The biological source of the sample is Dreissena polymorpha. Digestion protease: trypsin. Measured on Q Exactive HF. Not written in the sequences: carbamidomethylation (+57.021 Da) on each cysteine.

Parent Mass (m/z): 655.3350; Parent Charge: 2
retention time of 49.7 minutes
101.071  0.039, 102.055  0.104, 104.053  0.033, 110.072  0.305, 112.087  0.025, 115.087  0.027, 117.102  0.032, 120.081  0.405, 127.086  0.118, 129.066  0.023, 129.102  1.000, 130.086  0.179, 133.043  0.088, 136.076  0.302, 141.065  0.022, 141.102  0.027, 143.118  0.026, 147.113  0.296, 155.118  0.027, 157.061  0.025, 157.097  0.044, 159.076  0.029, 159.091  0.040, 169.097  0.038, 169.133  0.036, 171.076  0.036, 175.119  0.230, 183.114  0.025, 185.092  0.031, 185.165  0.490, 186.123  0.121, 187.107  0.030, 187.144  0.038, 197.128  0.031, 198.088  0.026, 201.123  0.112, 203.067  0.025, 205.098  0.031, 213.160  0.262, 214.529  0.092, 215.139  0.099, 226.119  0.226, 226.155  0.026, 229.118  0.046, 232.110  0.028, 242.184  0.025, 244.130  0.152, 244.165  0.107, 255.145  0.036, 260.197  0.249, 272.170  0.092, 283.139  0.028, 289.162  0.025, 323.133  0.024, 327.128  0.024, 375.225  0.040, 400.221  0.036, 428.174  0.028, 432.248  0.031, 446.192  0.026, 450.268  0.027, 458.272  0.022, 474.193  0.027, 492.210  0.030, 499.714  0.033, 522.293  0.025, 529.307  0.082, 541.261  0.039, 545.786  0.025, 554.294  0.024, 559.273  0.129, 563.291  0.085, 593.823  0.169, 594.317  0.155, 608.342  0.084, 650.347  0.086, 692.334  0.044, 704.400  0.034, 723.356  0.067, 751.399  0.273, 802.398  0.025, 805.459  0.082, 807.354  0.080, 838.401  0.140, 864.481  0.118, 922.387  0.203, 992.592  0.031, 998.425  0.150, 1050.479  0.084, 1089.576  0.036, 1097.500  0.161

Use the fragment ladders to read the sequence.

In neutral form, the 2+ precursor at m/z 655.3350 has a mass of 1308.655 Da.

y ions, from the C-terminus, starting at water plus a proton (19.018):
y1 147.113: +128.095 = K
y2 260.197: +113.084 = L/I
y3 375.225: +115.028 = D
y4 522.293: +147.068 = F
y 650.347: +128.054 = a gap, perhaps Q, or A + G
y 751.399: +101.052 = T
y 864.481: +113.082 = L/I
y 992.592: +128.111 = K
The gap from the last y ion to the whole peptide (MH+) is 317.07, which corresponds to a gap (residues unknown)

Series: b; read from: N-terminus; start: a proton (1.007):
b2 203.067: +202.060 = a gap, perhaps A + M, or D + S
b4 446.192: +243.125 = a gap, perhaps D + K, or R + S
b5 559.273: +113.081 = L/I
b 1050.479: +491.206 = a gap (residues unknown)
Final b -> MH+ less water: 241.17 = a gap, perhaps K + L/I

Joining the ladders at b 203.067 and y 992.592: 115.01 = D

Putting the steps together: [gap 202.060]DKLT[gap 128.054]FDLK. This is not a full sequence. L = Leu or Ile.

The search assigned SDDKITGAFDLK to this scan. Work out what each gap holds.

The gap of 202.060 is SD, calculated 202.059.
The gap of 128.054 is GA, calculated 128.059.
Its calculated mass is 1308.656 Da, and the precursor gives 1308.655.

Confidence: 99%
Peak annotations:
| m/z | ion |
|---|---|
| 147.113 | y1 |
| 260.197 | y2 |
| 375.225 | y3 |
| 522.293 | y4 |
| 650.347 | y6 |
| 751.399 | y7 |
| 864.481 | y8 |
| 992.592 | y9 |
| 203.067 | b2 |
| 446.192 | b4 |
| 559.273 | b5 |
| 1050.479 | b10 |
| 129.102 | y1-H2O |
| 130.086 | y1-NH3 |
| 1089.576 | y10-H2O |
| 545.786 | y10-NH3(2+) |
| 428.174 | b4-H2O |
| 541.261 | b5-H2O |
| 120.081 | immonium F |